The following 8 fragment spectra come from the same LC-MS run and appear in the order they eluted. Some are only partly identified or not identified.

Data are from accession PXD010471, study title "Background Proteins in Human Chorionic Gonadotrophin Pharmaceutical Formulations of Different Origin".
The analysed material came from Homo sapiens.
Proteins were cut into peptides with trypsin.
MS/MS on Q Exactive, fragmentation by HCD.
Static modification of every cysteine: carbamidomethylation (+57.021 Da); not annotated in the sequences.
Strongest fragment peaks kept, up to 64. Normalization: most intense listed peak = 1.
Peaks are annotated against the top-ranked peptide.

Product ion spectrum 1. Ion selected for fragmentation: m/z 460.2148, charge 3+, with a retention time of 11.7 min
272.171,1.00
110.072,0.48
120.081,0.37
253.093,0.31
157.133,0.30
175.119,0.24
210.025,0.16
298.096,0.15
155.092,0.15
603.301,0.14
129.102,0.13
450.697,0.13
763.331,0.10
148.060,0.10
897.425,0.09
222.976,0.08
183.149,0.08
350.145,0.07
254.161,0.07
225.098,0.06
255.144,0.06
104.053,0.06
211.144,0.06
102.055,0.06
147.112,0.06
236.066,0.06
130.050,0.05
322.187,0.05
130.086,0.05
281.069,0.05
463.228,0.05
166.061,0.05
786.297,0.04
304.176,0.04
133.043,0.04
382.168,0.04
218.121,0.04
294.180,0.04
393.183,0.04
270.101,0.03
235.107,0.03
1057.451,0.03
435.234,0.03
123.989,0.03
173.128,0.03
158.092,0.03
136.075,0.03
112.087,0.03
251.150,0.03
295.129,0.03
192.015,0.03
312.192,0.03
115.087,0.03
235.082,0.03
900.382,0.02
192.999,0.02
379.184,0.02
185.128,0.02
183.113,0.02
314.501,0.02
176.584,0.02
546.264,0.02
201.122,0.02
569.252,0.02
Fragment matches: y1 = 148.060, y2 = 295.129, y7 = 897.425, y8 = 1057.451, b2 = 185.128, b3 = 322.187, y1-H2O = 130.050, b3-H2O = 304.176, a2 = 157.133, int. PHD = 350.145, int. PRPHD = 603.301, E immonium = 102.055, H immonium = 110.072, R-NH3 immonium = 112.087, F immonium = 120.081, C(cam) immonium = 133.043
Leading candidate: AIHCPRPHDFE
Certainty: 0.60
Observed mass: 1377.623 Da

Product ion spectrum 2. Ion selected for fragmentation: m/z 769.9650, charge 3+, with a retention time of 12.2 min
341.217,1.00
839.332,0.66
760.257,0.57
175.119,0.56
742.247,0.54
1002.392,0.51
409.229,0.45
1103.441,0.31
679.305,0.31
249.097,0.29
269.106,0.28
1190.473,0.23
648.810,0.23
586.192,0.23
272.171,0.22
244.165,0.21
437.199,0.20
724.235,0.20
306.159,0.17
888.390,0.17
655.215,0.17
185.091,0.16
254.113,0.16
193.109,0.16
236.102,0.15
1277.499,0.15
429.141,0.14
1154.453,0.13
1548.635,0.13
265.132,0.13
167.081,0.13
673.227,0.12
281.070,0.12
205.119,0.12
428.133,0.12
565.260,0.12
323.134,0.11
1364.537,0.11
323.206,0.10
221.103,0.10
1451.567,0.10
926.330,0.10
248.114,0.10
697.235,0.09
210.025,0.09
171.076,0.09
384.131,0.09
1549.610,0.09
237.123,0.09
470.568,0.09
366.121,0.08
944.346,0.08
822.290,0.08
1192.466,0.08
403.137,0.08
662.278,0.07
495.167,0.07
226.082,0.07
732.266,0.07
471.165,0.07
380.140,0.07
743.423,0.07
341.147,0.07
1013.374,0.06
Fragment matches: y1 = 175.119, y2 = 306.159, y3 = 437.199, y4 = 565.260, y5 = 679.305, y6 = 839.332, y7 = 1002.392, y8 = 1103.441, y9 = 1190.473, y10 = 1277.499, y11 = 1364.537, y12 = 1451.567, y13 = 1548.635, b2 = 269.106, b3 = 384.131, b4 = 471.165, b5 = 586.192, b6 = 673.227, b7 = 760.257, b9 = 944.346, y5-NH3 = 662.278, b3-H2O = 366.121, b6-H2O = 655.215, b7-H2O = 742.247, b9-H2O = 926.330, int. SP-H2O = 167.081, int. SP = 185.091, int. CNQ = 403.137
Leading candidate: HMDSDSSPSSSSTYCNQMMR
Certainty: 0.99
Backbone bonds with an ion: 18 of 19; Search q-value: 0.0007; Observed mass: 2306.873 Da

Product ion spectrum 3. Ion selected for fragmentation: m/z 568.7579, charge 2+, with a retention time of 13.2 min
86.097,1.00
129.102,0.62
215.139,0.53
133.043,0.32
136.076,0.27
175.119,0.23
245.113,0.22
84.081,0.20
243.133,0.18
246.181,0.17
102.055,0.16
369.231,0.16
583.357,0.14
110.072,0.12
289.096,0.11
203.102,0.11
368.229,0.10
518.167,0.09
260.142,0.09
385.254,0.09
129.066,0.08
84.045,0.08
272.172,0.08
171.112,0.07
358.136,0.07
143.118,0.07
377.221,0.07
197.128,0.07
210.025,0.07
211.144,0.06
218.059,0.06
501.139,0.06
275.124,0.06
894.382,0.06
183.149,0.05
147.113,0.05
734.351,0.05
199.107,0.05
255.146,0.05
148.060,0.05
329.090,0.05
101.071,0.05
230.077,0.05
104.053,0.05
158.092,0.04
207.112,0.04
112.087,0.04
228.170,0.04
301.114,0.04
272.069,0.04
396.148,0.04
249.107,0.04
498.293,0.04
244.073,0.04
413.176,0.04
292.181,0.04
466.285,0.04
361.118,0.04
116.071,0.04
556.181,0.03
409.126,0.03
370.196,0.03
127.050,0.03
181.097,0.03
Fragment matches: y2 = 246.181, y3 = 377.221, y7 = 734.351, y8 = 894.382, b2 = 243.133, y2-H2O = 228.170, a2 = 215.139, int. CGA = 289.096, int. AND = 301.114, int. GAND = 358.136, int. NDM = 361.118, E-H2O immonium = 84.045, K-NH3 immonium = 84.081, L/I immonium = 86.097, E immonium = 102.055, M immonium = 104.053, C(cam) immonium = 133.043
Leading candidate: LECGANDMKV
Certainty: 0.60
Observed mass: 1135.501 Da

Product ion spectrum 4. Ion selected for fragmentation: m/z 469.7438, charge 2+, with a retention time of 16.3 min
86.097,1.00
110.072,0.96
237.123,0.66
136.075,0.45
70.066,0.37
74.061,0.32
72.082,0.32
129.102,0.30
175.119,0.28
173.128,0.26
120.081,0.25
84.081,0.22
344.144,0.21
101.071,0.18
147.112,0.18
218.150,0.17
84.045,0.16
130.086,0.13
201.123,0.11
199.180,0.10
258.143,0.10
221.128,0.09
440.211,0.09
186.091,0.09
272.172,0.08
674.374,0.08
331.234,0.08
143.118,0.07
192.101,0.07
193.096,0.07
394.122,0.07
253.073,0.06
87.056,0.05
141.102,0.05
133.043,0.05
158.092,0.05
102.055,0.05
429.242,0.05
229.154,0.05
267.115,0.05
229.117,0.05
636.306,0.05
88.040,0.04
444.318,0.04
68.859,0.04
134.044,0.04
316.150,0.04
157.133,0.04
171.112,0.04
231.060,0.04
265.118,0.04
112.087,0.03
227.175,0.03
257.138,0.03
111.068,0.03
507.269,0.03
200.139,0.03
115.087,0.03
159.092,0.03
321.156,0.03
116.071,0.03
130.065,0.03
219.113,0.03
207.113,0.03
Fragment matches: y1 = 147.112, y2 = 218.150, y3 = 331.234, y4 = 444.318, y6 = 674.374, b2 = 265.118, y1-H2O = 129.102, y1-NH3 = 130.086, y2-H2O = 200.139, y2-NH3 = 201.123, a1 = 74.061, a2 = 237.123, int. DDL = 344.144, int. YDD = 394.122, K-NH3 immonium = 84.081, L/I immonium = 86.097, D immonium = 88.040, Y immonium = 136.075
Leading candidate: TYDDLLAK
Certainty: 0.80
Observed mass: 937.473 Da

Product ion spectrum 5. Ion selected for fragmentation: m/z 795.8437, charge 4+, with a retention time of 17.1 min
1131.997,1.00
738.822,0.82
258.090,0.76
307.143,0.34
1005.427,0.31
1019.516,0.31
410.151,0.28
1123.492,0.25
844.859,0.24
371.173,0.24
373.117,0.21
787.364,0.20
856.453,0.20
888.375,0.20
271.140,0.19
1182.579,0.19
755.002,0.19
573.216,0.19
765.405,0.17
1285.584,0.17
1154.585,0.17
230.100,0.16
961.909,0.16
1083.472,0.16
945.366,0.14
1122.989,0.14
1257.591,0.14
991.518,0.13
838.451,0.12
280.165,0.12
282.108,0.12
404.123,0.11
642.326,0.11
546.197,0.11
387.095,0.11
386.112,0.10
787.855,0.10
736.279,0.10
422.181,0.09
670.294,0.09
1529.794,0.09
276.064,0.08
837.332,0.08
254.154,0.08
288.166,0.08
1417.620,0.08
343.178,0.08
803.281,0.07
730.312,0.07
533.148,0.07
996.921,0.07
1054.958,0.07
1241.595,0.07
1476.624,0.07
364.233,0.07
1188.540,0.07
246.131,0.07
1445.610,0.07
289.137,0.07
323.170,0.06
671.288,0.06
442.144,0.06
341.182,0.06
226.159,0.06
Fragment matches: y3 = 422.181, y7 = 945.366, y10++ = 670.294, y11 = 1476.624, y11++ = 738.822, y13++ = 844.859, y14++ = 888.375, y15++ = 961.909, y16++ = 1005.427, y17++ = 1054.958, y18++ = 1083.472, y19++ = 1131.997, y19+++ = 755.002, y20++ = 1188.540, b3 = 271.140, b5 = 546.197, b7 = 803.281, y11-NH3++ = 730.312, y16-NH3++ = 996.921, y19-H2O++ = 1122.989, y19-NH3++ = 1123.492, y24-H2O++ = 1445.610, int. PC = 258.090, int. CD = 276.064, int. PGVS = 341.182, int. PCI = 371.173, int. CDP = 373.117, int. QCD = 404.123, int. CDPC = 533.148
Leading candidate: AAQCDPCIPGVSFSPDHHTRPHCESCR isolated at M+2
Certainty: 0.99
Backbone bonds with an ion: 14 of 26; Observed mass: 3179.346 Da (M+2 peak)

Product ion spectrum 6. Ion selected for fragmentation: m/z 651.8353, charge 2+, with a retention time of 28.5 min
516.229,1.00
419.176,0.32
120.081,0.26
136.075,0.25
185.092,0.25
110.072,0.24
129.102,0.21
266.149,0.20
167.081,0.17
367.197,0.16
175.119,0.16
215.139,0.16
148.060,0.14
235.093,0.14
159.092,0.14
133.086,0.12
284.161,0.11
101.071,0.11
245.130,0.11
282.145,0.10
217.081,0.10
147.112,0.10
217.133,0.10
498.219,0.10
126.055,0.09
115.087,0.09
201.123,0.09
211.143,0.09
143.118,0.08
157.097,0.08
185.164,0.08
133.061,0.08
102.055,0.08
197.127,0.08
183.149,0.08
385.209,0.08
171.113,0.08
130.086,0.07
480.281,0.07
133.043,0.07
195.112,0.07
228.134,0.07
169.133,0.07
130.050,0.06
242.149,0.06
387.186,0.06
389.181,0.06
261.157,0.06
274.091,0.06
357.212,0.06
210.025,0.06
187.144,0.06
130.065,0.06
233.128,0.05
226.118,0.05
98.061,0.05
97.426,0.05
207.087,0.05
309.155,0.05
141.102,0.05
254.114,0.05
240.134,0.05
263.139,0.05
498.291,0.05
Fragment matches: y1 = 148.060, y2 = 235.093, y4 = 419.176, y5 = 516.229, b3 = 240.134, y1-H2O = 130.050, y2-H2O = 217.081, y5-H2O = 498.219, b4-H2O = 309.155, a2 = 115.087, int. PSV-H2O = 266.149, int. PPS = 282.145, int. PSV = 284.161, int. PSVT = 385.209, int. PSVTL = 498.291, E immonium = 102.055, F immonium = 120.081
Leading candidate: AAPSVTLFPPSSE
Certainty: 0.80
Observed mass: 1301.656 Da

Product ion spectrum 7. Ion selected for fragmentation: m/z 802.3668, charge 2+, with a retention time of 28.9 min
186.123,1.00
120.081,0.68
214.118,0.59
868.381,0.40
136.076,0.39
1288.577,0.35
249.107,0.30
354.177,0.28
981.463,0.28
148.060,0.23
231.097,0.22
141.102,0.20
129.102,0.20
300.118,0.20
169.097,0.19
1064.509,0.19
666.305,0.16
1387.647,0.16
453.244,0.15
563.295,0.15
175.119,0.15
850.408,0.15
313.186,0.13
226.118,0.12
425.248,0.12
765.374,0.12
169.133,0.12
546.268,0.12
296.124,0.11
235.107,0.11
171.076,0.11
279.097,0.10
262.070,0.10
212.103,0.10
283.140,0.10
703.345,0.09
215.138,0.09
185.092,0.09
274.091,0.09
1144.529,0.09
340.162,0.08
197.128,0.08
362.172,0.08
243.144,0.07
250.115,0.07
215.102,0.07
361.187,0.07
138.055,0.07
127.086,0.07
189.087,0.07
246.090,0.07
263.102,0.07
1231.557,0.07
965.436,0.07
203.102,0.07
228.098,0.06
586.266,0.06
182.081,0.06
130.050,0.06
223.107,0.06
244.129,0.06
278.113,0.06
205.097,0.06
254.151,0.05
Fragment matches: y1 = 148.060, y2 = 249.107, b2 = 197.128, b5 = 453.244, b7 = 703.345, b8 = 850.408, b10 = 1064.509, y1-H2O = 130.050, y2-H2O = 231.097, a2 = 169.133, a5 = 425.248, int. PAG = 226.118, int. PAGQ = 354.177, int. FVD = 362.172, F immonium = 120.081, Y immonium = 136.076
Leading candidate: VPAGQSYFVDFGSTE
Certainty: 0.99
Backbone bonds with an ion: 7 of 14; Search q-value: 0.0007; Observed mass: 1602.719 Da

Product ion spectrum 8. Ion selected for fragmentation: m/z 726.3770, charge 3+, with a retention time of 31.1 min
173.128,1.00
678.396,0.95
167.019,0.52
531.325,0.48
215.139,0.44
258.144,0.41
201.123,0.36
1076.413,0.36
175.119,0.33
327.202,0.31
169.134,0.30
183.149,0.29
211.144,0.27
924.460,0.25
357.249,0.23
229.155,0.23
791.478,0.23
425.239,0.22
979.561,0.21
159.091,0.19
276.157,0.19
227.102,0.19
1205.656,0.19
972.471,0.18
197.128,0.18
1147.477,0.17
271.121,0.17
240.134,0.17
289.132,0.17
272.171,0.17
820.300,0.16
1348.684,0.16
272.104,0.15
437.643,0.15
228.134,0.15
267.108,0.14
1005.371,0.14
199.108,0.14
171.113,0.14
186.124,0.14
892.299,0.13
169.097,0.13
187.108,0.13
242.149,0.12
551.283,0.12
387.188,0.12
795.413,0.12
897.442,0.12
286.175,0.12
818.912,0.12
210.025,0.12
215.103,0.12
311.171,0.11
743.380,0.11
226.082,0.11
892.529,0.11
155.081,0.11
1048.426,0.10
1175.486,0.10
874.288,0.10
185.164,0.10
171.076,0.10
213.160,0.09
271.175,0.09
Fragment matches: y1 = 175.119, y5 = 531.325, y6 = 678.396, y7 = 791.478, y8 = 892.529, y9 = 979.561, y11 = 1205.656, b2 = 201.123, b9 = 972.471, y2-NH3 = 271.175, a2 = 173.128
Leading candidate: SIENGKVEDPESTLFGSVIR
Certainty: 0.90
Backbone bonds with an ion: 8 of 19; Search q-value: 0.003; Observed mass: 2176.109 Da